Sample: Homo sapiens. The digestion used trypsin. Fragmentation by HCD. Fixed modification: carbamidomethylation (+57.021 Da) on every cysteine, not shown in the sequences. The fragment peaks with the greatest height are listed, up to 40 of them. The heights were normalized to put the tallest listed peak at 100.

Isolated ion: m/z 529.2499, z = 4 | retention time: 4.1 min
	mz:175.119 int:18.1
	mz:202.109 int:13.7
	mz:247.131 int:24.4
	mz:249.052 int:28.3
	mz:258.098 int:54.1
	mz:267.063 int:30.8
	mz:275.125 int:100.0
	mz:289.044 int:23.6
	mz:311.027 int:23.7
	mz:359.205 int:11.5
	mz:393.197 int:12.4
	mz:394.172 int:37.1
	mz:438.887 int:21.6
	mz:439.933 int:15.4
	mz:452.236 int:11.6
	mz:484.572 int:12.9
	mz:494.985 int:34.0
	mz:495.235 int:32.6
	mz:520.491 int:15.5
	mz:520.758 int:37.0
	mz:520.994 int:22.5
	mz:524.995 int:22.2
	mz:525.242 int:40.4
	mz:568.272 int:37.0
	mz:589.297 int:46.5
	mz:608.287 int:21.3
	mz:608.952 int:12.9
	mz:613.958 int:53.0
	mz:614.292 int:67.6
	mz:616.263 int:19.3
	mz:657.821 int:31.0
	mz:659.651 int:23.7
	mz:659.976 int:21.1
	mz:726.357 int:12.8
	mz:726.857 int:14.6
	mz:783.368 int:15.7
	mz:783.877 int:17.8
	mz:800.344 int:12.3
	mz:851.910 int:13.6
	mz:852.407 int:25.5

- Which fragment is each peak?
  175.119 y1, 247.131 a2, 275.125 b2, 359.205 y3, 393.197 y9^3, 394.172 b3-H2O, 438.887 y10^3, 452.236 y7^2, 484.572 y11^3, 494.985 y15^4, 495.235 y15^4 M+1, 520.758 y8^2, 524.995 precursor-NH3^4, 525.242 precursor-NH3^4 M+1, 568.272 y13^3, 589.297 y9^2, 613.958 y14^3, 614.292 y14^3 M+1, 657.821 y10^2, 659.651 y15^3, 726.357 y11^2, 726.857 y11^2 M+1, 783.368 y12^2, 783.877 y12^2 M+1, 800.344 b6, 851.910 y13^2, 852.407 y13^2 M+1

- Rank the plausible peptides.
  HHHHNHHHHHNRHPSR, probability 99%